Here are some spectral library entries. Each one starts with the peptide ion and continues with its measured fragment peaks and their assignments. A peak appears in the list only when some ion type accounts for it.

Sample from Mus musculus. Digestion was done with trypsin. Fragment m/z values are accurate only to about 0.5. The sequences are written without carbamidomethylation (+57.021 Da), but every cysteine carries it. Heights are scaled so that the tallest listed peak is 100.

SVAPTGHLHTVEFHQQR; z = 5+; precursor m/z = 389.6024
159.09   100.0 = a(2); 175.08   24.8 = y(1); 187.15   16.4 = b(2); 303.28   14.0 = y(2)
358.36   19.1 = y(5)^2+; 373.43   7.5 = b(8)-H2O^2+; 422.78   9.1 = y(6)^2+; 431.28   39.9 = y(3)
432.24   11.8 = y(3) isotope; 568.34   22.5 = y(4); 569.33   10.5 = y(4) isotope; 591.60   14.5 = y(9)^2+
715.46   22.6 = y(5); 844.50   19.2 = y(6); 845.44   12.5 = y(6) isotope; 943.56   14.5 = y(7)
944.53   9.9 = y(7) isotope; 1044.61   16.7 = y(8); 1045.61   11.8 = y(8) isotope
Probability correct: 99%

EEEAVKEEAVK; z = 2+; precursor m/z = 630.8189
129.11   64.0 = y(1)-H2O; 147.10   88.8 = y(1); 228.12   20.0 = y(2)-H2O; 231.11   63.0 = a(2)
241.06   52.4 = b(2)-H2O; 246.15   32.1 = y(2); 259.08   45.1 = b(2); 317.23   26.1 = y(3)
352.25   16.7 = y(6)^2+; 370.20   76.2 = b(3)-H2O; 371.30   17.7 = b(3)-H2O isotope; 388.12   34.7 = b(3)
437.45   19.7 = y(8)^2+; 441.22   61.3 = b(4)-H2O; 442.18   20.9 = b(4)-H2O isotope; 446.33   35.0 = y(4)
566.28   29.8 = y(10)^2+; 575.34   42.0 = y(5); 576.40   19.7 = y(5) isotope; 622.07   100.0 = precursor-H2O^2+
703.43   85.4 = y(6); 704.54   29.5 = y(6) isotope; 802.54   61.8 = y(7); 803.53   24.8 = y(7) isotope
873.57   39.3 = y(8); 874.55   24.0 = y(8) isotope; 926.44   17.1 = b(8)-H2O; 1002.63   44.3 = y(9)
1015.58   18.1 = b(9)
Probability correct: 99%

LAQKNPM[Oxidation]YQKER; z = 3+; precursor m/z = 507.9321
157.14   81.7 = a(2) or y(1)-H2O; 175.14   83.7 = y(1); 185.16   53.0 = b(2); 432.31   49.9 = y(3)
441.31   40.8 = b(4); 484.48   100.0 = y(7)^2+; 560.39   40.3 = y(4); 605.47   70.7 = y(9)^2+
705.10   38.6 = y(11)^2+; 723.38   67.8 = y(5); 967.54   84.1 = y(7); 968.56   31.5 = y(7) isotope
Probability correct: 99%